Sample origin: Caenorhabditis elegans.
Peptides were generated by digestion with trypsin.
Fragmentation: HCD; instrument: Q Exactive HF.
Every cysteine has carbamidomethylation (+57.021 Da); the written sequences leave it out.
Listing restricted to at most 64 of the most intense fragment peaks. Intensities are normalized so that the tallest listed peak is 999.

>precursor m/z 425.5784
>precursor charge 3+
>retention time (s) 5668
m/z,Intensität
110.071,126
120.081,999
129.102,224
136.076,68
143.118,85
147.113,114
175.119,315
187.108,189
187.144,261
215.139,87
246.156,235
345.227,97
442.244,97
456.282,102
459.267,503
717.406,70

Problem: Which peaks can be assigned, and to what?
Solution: y1 +R 175.119; y2 +A 246.156; y3 +V 345.227; y4 +N 459.267; b4 456.282; y4-NH3 442.244; F immonium 120.081

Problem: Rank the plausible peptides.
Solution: KLDVFNVNVAR
Confidence: 99%
Other candidates: none close

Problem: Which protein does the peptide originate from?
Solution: Vacuolar protein sorting-associated protein 13 (vps-13a, Q94010), residues 394 to 404.

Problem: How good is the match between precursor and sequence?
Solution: -0.7 ppm, based on a calculated m/z of 425.5787.

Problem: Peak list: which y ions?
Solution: y1, y2, y3 and y4.

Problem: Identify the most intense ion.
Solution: The ion observed at m/z 120.081 is F immonium. It represents the immonium ion of phenylalanine.